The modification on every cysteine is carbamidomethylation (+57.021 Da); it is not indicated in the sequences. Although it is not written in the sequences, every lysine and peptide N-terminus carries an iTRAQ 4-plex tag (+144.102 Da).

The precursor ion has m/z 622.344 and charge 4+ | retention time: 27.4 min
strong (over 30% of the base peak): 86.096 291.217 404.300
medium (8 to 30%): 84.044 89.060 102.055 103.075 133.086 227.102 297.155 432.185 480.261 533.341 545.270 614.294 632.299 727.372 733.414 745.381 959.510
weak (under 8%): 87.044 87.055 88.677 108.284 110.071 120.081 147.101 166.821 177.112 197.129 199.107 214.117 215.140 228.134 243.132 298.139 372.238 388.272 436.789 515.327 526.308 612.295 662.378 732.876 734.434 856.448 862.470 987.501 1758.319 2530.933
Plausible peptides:
- DGDISILELNVTLPEAEELK (prob. 99%)
Modifications: only the fixed ones
Molecular formula: C104[13C]6H184N24[15N]2O38
Calculated monoisotopic mass: 2485.3407 Da
Measured neutral mass: 2485.347 Da
Order not fixed by the main ion series: D1-D3, L7-E8, L9-L13
Explained peaks: 291.22 = y1 | 404.30 = y2 | 533.34 = y3 | 662.38 = y4 | 733.41 = y5 | 862.47 = y6 | 959.51 = y7 | 480.26 = y7²⁺ | 432.19 = b3 | 545.27 = b4 | 632.30 = b5 | 745.38 = b6 | 987.50 = b8 | 515.33 = y3-H2O | 614.29 = b5-H2O | 727.37 = b6-H2O | 197.13 = int. TL-H2O | 199.11 = int. PE-CO | 214.12 = int. NV | 215.14 = int. TL | 227.10 = int. PE | 228.13 = int. LN | 243.13 = int. LE | 298.14 = int. PEA | 84.04 = immonium E-H2O | 86.10 = immonium L/I | 87.06 = immonium N | 102.06 = immonium E

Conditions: Sample conditions: organism: Helicobacter pylori. Proteolysis was carried out with trypsin.